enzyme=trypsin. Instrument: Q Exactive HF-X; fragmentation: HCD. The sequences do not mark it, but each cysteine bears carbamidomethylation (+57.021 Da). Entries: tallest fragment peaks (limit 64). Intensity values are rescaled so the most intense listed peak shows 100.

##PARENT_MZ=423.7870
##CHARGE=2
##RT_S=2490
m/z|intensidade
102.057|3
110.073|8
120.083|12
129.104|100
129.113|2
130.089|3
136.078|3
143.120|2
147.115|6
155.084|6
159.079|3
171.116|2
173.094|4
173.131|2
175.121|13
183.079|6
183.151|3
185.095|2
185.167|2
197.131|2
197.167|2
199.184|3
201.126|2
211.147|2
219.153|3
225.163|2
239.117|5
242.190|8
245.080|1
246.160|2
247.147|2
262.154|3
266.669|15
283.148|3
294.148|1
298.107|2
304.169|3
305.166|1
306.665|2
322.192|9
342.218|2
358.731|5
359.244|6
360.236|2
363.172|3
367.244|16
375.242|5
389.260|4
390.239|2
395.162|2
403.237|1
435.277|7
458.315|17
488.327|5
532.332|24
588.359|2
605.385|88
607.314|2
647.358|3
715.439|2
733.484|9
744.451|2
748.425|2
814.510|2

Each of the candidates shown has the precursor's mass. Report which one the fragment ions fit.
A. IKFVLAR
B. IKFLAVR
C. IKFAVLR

Best fit: A
Count the b and y ions that match: 10 for A, 7 for B and 7 for C.

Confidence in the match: confident, 99%
Fragment assignments: immonium F (120.083), y1 (175.121), internal FV-CO (219.153), b2-NH3 (225.163), b2 (242.190), y2 (246.160), internal FV (247.147), y3-NH3 (342.218), y6-NH3 2+ (358.731), y3 (359.244), y6 2+ (367.244), internal KFV (375.242), b3 (389.260), y4 (458.315), b4 (488.327), y5-NH3 (588.359), y5 (605.385), y6 (733.484)